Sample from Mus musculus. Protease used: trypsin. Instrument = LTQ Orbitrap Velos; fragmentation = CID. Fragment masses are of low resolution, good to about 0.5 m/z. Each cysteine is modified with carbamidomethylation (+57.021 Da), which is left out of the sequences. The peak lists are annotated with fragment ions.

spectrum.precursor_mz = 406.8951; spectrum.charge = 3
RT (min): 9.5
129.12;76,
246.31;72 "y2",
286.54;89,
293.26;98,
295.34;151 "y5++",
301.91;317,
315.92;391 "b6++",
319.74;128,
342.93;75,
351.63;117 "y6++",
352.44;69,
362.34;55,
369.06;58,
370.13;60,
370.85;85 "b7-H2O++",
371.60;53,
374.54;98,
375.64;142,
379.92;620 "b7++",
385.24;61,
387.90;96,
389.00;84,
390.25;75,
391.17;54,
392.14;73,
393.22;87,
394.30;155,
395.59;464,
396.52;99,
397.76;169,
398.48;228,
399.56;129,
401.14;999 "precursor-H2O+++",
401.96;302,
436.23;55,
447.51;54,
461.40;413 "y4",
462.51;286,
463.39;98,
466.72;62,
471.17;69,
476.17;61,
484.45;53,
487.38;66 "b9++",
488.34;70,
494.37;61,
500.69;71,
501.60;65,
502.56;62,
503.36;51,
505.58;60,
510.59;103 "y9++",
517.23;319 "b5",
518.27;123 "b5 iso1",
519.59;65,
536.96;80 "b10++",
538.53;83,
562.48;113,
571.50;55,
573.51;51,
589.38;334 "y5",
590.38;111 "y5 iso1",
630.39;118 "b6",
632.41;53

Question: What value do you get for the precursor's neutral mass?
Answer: Take the m/z, subtract 1.00728, multiply what remains by 3, and you get 1217.663 Da.

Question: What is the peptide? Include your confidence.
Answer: AKTSEIQSQVK [0.99]

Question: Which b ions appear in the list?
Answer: b5, b6, b7, b9 and b10.

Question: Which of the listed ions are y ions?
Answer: y2, y4, y5, y6 and y9.

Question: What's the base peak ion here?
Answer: m/z 401.14 corresponds to precursor-H2O+++, i.e. the whole peptide after loss of water.

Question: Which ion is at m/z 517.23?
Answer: m/z 517.23 is b5: the first 5 residues (AKTSE), charge 1+.